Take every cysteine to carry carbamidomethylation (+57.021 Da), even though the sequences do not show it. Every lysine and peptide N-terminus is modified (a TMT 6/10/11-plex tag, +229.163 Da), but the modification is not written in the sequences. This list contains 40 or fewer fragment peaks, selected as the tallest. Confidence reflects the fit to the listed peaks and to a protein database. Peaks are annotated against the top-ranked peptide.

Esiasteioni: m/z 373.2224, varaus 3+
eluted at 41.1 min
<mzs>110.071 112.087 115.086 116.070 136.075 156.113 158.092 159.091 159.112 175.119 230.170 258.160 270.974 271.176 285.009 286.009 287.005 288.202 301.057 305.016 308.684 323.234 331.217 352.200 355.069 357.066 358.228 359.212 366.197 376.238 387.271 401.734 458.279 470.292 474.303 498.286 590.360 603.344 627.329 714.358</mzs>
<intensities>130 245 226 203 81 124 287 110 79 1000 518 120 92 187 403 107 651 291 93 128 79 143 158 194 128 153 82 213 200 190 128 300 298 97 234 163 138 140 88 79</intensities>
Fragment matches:
imm R-NH3: 112.09
y1-NH3: 158.09
y1: 175.12
tag ion: 230.17
b2(2+): 258.16
y2-NH3: 271.18
y2: 288.20
a1: 331.22
b1: 359.21
b4(2+): 366.20
y3: 387.27
y4: 474.30
b2-NH3: 498.29
y5: 603.34
b3-NH3: 627.33
b4-NH3: 714.36
Top candidate: ERESVLR
P(correct): 0.99
PTMs: only the fixed ones | Calculated monoisotopic mass: 1116.6454 Da | Intensity explained: 49% | Backbone bonds with an ion: 6 of 6 | Observed mass: 1116.645 Da

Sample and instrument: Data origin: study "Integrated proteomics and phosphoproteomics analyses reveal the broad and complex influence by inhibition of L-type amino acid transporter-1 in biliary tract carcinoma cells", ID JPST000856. Sample source (organism): Homo sapiens. The proteins had been digested by trypsin. The peptides were measured on Q Exactive.